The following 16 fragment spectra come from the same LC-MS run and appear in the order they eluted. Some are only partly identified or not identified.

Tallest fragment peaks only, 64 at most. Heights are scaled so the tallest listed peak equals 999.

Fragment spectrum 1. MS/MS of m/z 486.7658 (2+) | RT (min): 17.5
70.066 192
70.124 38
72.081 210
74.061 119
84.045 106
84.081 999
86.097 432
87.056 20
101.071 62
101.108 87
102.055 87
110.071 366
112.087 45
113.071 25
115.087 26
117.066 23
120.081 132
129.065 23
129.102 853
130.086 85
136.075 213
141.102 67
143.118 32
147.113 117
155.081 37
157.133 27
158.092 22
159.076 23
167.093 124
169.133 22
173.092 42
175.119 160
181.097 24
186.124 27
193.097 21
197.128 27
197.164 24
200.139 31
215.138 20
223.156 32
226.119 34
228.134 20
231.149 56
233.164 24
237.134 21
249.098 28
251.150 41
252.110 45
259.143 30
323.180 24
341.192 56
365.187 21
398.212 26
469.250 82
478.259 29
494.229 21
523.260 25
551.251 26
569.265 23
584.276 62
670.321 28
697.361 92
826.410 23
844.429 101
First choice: KFLDAGH(cam)K
Conf.: 75%
Ions assigned:
| m/z | ion |
|---|---|
| 84.081 | imm(K-17) |
| 86.097 | imm(L/I) |
| 101.108 | a1 |
| 110.071 | imm(H) |
| 120.081 | imm(F) |
| 129.102 | y1-18 |
| 130.086 | y1-17 |
| 147.113 | y1 |
| 259.143 | b2-17 |
| 323.180 | y2-18 |
| 341.192 | y2 |
| 398.212 | y3 |
| 469.250 | y4 |
| 584.276 | y5 |
| 697.361 | y6 |
| 826.410 | b7 |
| 844.429 | y7 |

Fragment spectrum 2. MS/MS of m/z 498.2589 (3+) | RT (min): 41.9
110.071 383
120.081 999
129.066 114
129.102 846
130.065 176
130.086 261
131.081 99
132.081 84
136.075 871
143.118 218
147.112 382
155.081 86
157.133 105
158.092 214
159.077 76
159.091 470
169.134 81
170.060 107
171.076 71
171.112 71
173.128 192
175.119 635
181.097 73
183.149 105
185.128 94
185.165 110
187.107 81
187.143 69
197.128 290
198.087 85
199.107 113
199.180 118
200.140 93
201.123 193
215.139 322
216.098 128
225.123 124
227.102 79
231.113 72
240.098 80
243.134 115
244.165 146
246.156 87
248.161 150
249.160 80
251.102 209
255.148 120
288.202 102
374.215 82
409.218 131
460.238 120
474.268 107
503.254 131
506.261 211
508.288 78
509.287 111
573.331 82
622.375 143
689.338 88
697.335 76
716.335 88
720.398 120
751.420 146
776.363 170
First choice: KYDVPLSWEQAR via the M+1 peak
Conf.: 99%
Ions assigned:
| m/z | ion |
|---|---|
| 136.075 | imm(Y) |
| 158.092 | y1-17 |
| 159.091 | imm(W) |
| 175.119 | y1 |
| 246.156 | y2 |
| 374.215 | y3 |
| 503.254 | y4 |
| 506.261 | b4 |
| 689.338 | y5 |
| 776.363 | y6 |

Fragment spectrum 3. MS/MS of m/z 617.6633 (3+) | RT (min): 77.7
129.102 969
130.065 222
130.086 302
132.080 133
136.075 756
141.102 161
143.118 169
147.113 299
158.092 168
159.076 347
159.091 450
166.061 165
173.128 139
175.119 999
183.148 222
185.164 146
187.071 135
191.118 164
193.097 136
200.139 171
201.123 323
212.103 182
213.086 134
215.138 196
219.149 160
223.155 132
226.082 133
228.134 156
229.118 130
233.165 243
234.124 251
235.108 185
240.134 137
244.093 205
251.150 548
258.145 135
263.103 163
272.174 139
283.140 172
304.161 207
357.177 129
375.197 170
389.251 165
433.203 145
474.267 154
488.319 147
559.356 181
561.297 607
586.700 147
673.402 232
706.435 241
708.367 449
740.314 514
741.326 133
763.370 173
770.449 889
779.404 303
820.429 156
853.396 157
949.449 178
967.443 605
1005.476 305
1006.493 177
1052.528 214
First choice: (carb)-AERPEDLNLPNAVITR
Conf.: 85%
Ions assigned:
| m/z | ion |
|---|---|
| 158.092 | y1-17 |
| 175.119 | y1 |
| 226.082 | b2-18 |
| 244.093 | b2 |
| 283.140 | PNA internal |
| 389.251 | y3 |
| 488.319 | y4 |
| 559.356 | y5 |
| 673.402 | y6 |
| 770.449 | y7 |
| 779.404 | b14-18^2+ |

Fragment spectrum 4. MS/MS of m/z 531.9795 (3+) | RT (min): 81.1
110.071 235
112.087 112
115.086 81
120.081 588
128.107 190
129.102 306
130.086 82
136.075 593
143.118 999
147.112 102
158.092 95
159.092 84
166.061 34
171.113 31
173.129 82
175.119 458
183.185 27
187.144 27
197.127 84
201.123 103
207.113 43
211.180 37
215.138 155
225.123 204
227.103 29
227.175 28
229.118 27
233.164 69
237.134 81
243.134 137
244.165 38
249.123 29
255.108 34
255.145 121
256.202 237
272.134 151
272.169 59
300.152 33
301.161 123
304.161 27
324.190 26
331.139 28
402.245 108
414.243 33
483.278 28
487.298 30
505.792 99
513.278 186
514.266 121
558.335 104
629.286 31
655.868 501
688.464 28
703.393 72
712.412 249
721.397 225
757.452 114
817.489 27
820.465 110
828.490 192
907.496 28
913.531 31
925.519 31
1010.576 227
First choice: (cam)-ILSGRPPLGFLNPR
Conf.: 90%
Ions assigned:
| m/z | ion |
|---|---|
| 112.087 | imm(R-17) |
| 120.081 | imm(F) |
| 143.118 | a1 |
| 158.092 | y1-17 |
| 171.113 | b1 |
| 173.129 | LS-28 internal |
| 175.119 | y1 |
| 201.123 | LS internal |
| 255.145 | y2-17 |
| 256.202 | a2 |
| 272.169 | y2 |
| 301.161 | SGR internal |
| 414.243 | LSGR internal |
| 505.792 | y9^2+ |
| 655.868 | y12^2+ |
| 703.393 | y6 |
| 712.412 | y13^2+ |
| 913.531 | y8 |
| 1010.576 | y9 |

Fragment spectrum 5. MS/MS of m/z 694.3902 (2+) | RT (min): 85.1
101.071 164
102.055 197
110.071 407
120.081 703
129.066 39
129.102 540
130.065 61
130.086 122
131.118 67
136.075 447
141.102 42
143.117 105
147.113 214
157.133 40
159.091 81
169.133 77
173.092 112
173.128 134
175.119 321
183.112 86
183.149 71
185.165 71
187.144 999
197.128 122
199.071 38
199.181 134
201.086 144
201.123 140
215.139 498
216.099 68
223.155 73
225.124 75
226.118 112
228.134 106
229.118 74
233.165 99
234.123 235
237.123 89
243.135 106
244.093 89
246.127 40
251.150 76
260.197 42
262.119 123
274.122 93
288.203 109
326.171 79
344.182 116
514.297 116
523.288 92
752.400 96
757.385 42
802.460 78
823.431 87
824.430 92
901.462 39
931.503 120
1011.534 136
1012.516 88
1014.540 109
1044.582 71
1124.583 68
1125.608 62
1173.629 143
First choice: TIEIESLNEVLK
Conf.: 90%
Ions assigned:
| m/z | ion |
|---|---|
| 102.055 | imm(E) |
| 129.102 | y1-18 |
| 130.086 | y1-17 |
| 147.113 | y1 |
| 187.144 | a2 |
| 197.128 | b2-18 |
| 215.139 | b2 |
| 260.197 | y2 |
| 326.171 | b3-18 |
| 344.182 | b3 |
| 514.297 | y9-17^2+ |
| 802.460 | y7 |
| 931.503 | y8 |
| 1044.582 | y9 |
| 1173.629 | y10 |

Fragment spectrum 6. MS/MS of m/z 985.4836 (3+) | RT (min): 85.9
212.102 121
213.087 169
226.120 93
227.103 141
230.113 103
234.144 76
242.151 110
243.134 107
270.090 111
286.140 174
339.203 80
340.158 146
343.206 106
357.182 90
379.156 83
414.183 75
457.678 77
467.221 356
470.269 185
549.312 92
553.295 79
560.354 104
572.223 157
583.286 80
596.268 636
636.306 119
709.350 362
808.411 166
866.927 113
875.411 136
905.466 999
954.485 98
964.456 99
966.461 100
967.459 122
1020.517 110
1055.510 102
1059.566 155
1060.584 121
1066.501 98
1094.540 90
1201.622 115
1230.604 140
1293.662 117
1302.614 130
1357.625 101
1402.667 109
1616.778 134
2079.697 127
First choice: (ac)-STVHEILC(cam)KLSLEGDHSTPPSAYGSVK
Conf.: 40%
Ions assigned:
| m/z | ion |
|---|---|
| 213.087 | b2-18 |
| 243.134 | EI internal |
| 286.140 | STP internal |
| 379.156 | SAYG internal |
| 467.221 | b4 |
| 553.295 | y5 |
| 596.268 | b5 |
| 709.350 | b6 |
| 808.411 | y8 |
| 905.466 | y9 |
| 964.456 | b8-18 |
| 966.461 | b17-17^2+ |
| 1230.604 | y12 |
| 1293.662 | b11-17 |
| 1302.614 | b24-18^2+ |
| 1402.667 | y14 |

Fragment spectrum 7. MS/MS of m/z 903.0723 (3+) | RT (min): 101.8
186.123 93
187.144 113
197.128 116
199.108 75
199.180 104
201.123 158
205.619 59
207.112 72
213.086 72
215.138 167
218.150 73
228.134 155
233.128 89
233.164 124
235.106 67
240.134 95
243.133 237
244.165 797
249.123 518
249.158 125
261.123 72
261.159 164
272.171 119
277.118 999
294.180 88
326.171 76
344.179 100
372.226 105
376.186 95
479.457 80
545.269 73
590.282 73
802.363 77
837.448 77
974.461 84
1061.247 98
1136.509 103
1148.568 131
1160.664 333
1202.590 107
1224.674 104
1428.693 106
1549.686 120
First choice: FEVLGWDYFTEQHTFSC(cam)ADGAPK via the M+2 peak
Conf.: 60%
Ions assigned:
| m/z | ion |
|---|---|
| 244.165 | y2 |
| 249.123 | a2 |
| 277.118 | b2 |
| 372.226 | y4 |
| 376.186 | b3 |

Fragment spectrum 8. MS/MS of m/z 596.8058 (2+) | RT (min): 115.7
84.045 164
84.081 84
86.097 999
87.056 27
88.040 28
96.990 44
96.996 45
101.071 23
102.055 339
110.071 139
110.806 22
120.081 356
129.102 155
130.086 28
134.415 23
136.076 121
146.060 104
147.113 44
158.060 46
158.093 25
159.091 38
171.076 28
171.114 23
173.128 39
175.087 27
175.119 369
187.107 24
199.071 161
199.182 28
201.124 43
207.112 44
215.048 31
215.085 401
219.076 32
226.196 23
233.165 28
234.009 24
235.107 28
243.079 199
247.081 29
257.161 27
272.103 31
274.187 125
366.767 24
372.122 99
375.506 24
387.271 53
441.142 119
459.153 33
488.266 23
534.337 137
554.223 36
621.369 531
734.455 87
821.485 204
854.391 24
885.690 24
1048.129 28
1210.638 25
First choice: C(pyrocam)VESLSFIVR
Conf.: 75%
Ions assigned:
| m/z | ion |
|---|---|
| 84.045 | imm(E-18) |
| 86.097 | imm(L/I) |
| 102.055 | imm(E) |
| 120.081 | imm(F) |
| 158.093 | y1-17 |
| 173.128 | SL-28 internal |
| 175.119 | y1 |
| 201.124 | SL internal |
| 207.112 | SF-28 internal |
| 215.085 | a2 |
| 235.107 | SF internal |
| 243.079 | b2 |
| 257.161 | y2-17 |
| 274.187 | y2 |
| 372.122 | b3 |
| 387.271 | y3 |
| 441.142 | b4-18 |
| 459.153 | b4 |
| 534.337 | y4 |
| 554.223 | b5-18 |
| 621.369 | y5 |
| 734.455 | y6 |
| 821.485 | y7 |

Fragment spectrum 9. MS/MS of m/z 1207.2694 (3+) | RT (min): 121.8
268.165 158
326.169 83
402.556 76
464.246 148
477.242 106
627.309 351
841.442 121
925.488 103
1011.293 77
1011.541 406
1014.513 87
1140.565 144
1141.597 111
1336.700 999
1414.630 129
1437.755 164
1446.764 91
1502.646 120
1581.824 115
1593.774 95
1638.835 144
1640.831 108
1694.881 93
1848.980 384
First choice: APVPIDDNFC(cam)GLDINQPLGGSTPVEGLTLYTTSR via the M+2 peak
Conf.: 85%
Ions assigned:
| m/z | ion |
|---|---|
| 268.165 | b3 |
| 326.169 | PID internal |
| 464.246 | y4 |
| 627.309 | y5 |
| 841.442 | y7 |
| 1011.541 | y9 |
| 1336.700 | y12 |
| 1414.630 | b13 |
| 1437.755 | y13 |
| 1581.824 | y15 |
| 1638.835 | y16 |
| 1848.980 | y18 |

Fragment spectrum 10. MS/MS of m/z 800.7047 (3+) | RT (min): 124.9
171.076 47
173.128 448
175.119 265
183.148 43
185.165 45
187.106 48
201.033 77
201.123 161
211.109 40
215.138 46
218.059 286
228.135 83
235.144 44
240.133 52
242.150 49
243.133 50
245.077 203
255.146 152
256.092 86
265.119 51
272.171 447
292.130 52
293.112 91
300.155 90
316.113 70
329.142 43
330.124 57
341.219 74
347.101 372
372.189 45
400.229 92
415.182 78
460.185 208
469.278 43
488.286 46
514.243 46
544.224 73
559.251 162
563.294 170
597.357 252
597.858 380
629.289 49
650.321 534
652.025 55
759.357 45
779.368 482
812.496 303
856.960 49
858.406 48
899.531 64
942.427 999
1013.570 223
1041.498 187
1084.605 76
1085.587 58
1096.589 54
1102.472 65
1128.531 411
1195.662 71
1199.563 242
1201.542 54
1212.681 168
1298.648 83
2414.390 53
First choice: GC(cam)ELVDLADEVASVYQ(deam)SYQPR
Conf.: 99%
Ions assigned:
| m/z | ion |
|---|---|
| 175.119 | y1 |
| 187.106 | SV internal |
| 215.138 | EL-28 internal |
| 218.059 | b2 |
| 243.133 | EL internal |
| 245.077 | DE internal |
| 255.146 | y2-17 |
| 265.119 | YQ(deam)-28 internal |
| 272.171 | y2 |
| 292.130 | YQ internal |
| 293.112 | YQ(deam) internal |
| 300.155 | DLA internal |
| 316.113 | ADE internal |
| 347.101 | b3 |
| 400.229 | y3 |
| 415.182 | DLAD internal |
| 460.185 | b4 |
| 559.251 | b5 |
| 563.294 | y4 |
| 650.321 | y5 |
| 779.368 | y6 |
| 858.406 | b8 |
| 942.427 | y7 |
| 1041.498 | y8 |
| 1102.472 | b10 |
| 1128.531 | y9 |
| 1199.563 | y10 |
| 1201.542 | b11 |
| 1298.648 | y11 |

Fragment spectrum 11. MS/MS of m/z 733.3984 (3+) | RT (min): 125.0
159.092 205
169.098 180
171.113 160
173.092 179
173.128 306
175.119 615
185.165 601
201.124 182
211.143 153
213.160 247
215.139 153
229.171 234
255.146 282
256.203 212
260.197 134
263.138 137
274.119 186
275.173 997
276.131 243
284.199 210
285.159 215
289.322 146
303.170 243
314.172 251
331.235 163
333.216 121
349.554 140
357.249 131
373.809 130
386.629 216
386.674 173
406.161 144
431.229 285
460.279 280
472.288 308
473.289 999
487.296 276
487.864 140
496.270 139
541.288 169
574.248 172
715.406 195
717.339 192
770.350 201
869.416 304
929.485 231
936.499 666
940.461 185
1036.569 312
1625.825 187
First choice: LVAC(cam)LC(cam)VLLLTAVNC(cam)YSVK via the M+2 peak
Conf.: 90%
Ions assigned:
| m/z | ion |
|---|---|
| 185.165 | a2 |
| 213.160 | b2 |
| 256.203 | a3 |
| 284.199 | b3 |
| 333.216 | y3 |
| 496.270 | y4 |
| 717.339 | b6 |
| 770.350 | y6 |
| 869.416 | y7 |
| 929.485 | b8 |
| 940.461 | y8 |

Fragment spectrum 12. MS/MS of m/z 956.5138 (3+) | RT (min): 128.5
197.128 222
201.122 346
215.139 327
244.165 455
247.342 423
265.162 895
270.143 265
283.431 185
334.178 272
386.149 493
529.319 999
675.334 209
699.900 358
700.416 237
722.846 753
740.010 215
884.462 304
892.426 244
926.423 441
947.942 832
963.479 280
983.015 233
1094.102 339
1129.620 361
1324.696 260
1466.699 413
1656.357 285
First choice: NDIQHAGVQYILDSVISALLADPTRR via the M+2 peak
Conf.: 55%
Ions assigned:
| m/z | ion |
|---|---|
| 265.162 | y4^2+ |
| 529.319 | y4 |
| 699.900 | y13^2+ |
| 1094.102 | y20^2+ |
| 1129.620 | y21^2+ |

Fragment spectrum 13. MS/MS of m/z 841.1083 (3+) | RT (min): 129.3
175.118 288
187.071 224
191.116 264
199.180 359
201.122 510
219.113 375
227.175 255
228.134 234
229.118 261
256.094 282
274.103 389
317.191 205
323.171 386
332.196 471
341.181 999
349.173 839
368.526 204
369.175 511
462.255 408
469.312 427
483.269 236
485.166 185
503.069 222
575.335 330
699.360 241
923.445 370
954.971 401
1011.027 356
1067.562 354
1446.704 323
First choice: EGSIILDAIREYEEVEVLLSDK via the M+1 peak
Conf.: 90%
Ions assigned:
| m/z | ion |
|---|---|
| 187.071 | b2 |
| 256.094 | b3-18 |
| 274.103 | b3 |
| 349.173 | y3 |
| 369.175 | b4-18 |
| 462.255 | y4 |
| 575.335 | y5 |
| 1011.027 | y17^2+ |
| 1067.562 | y18^2+ |

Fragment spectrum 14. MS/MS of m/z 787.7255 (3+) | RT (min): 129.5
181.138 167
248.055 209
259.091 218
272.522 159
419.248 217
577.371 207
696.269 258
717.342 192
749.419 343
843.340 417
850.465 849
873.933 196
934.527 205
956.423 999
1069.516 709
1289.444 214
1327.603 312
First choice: EFN(-nh3)GQHFILEEAITGDFALVK
Conf.: 20%
Runners-up: EFNGQ(-nh3)HFILEEAITGDFALVK [15%]
Ions assigned for the leading candidate:
| m/z | ion |
|---|---|
| 259.091 | EE internal |
| 577.371 | y5 |
| 696.269 | b6 |
| 749.419 | y7 |
| 843.340 | b7 |
| 850.465 | y8 |
| 956.423 | b8 |
| 1069.516 | b9 |
| 1327.603 | b11 |

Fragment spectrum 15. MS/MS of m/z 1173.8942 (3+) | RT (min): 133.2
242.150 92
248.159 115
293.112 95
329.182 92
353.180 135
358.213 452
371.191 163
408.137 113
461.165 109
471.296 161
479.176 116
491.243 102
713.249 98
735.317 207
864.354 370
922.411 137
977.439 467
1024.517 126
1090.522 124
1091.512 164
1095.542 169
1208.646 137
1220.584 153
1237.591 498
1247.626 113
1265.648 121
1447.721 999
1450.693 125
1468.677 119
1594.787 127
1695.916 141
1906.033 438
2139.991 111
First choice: EIQWNSLGNGLAYEDFSFPIFLLEDENETK via the M+1 peak
Conf.: 75%
Runners-up: EIQWNSLGN(deam)GLAYEDFSFPIFLLEDENETK [10%]
Ions assigned for the leading candidate:
| m/z | ion |
|---|---|
| 242.150 | IQ internal |
| 248.159 | y2 |
| 293.112 | YE internal |
| 353.180 | b3-18 |
| 358.213 | FPI internal |
| 371.191 | b3 |
| 408.137 | YED internal |
| 471.296 | PIFL internal |
| 479.176 | AYED internal |
| 491.243 | y4 |
| 735.317 | y6 |
| 864.354 | y7 |
| 977.439 | y8 |
| 1090.522 | y9 |
| 1237.591 | y10 |
| 1447.721 | y12 |
| 1594.787 | y13 |

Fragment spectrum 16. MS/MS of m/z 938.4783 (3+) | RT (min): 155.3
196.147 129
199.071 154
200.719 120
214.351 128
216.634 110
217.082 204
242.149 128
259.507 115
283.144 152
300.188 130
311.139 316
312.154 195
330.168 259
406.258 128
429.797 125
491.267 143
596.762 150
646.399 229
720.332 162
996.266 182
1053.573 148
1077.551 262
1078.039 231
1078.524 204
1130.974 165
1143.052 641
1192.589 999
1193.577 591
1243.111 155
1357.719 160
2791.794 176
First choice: ESIVVMESSFQITEETQIDTTLRR via the M+1 peak
Conf.: 90%
Ions assigned:
| m/z | ion |
|---|---|
| 199.071 | b2-18 |
| 217.082 | b2 |
| 242.149 | QI internal |
| 312.154 | b3-18 |
| 330.168 | b3 |
| 646.399 | y5 |
| 1077.551 | y18^2+ |
| 1143.052 | y19^2+ |
| 1192.589 | y20^2+ |

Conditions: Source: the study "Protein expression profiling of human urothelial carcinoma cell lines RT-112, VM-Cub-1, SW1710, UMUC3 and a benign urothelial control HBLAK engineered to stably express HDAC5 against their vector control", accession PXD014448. The biological source of the sample is Homo sapiens. Experimental condition: strain: HBLAK; material: cultured cells; genotype: empty vector control; health: benign urothelial; medium: CnT-Prime epithelial culture medium. The protease here was trypsin. Instrument used: Q Exactive. Fragmentation used: HCD.